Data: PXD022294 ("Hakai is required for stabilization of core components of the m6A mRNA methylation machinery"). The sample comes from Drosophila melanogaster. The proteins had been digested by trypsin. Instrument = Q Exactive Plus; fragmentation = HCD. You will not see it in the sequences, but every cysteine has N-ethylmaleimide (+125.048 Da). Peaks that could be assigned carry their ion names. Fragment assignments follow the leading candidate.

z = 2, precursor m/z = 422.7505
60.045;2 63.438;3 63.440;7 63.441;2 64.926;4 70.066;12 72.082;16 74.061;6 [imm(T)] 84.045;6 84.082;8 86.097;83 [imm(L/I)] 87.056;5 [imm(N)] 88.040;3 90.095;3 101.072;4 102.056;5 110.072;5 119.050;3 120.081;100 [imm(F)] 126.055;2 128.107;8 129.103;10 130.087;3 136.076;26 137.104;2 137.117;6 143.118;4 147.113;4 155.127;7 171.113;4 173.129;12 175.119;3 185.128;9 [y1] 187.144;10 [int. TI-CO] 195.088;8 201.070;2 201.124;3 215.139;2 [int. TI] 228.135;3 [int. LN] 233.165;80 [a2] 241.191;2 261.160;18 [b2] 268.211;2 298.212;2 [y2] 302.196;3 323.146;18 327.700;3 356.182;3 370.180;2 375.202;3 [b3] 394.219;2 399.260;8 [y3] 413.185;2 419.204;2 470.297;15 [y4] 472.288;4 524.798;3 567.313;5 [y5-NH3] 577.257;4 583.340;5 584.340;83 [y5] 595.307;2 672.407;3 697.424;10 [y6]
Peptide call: FLNATIR(+10), 99%
Elemental formula: C32[13C]6H63N7[15N]4O10; Monoisotopic mass: 843.4842 Da; Precursor error: +2.7 ppm; Matched intensity: 64%; Backbone bonds with an ion: 6 of 6; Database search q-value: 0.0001; Species: Drosophila melanogaster; Observed mass: 843.486 Da